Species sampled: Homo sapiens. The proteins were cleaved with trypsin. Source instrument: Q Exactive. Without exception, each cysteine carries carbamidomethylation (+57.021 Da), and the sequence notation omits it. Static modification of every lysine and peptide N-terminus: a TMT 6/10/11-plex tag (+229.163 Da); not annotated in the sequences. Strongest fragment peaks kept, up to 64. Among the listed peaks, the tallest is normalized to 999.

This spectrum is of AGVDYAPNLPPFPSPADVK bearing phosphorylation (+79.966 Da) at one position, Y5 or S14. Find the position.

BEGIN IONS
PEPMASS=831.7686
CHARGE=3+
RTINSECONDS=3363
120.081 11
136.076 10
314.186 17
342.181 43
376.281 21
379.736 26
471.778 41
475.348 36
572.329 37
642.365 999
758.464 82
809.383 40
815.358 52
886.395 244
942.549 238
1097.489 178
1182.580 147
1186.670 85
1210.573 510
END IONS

Y5 carries the modification: AGVDY[Phospho]APNLPPFPSPADVK. The site that agrees with y10^2 at 642.365, b6 at 886.395 and b9 at 1210.573 is Y5 and not S14.

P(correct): 99%
Matched peaks: 376.281 [y1] | 475.348 [y2] | 758.464 [y5] | 379.736 [y5^2] | 942.549 [y7] | 471.778 [y7^2] | 1186.670 [y9] | 642.365 [y10^2] | 572.329 [b4] | 815.358 [b5] | 886.395 [b6] | 1097.489 [b8] | 1210.573 [b9] | 1182.580 [a9] | 342.181 [internal-PPF] | 120.081 [F immonium] | 136.076 [Y immonium]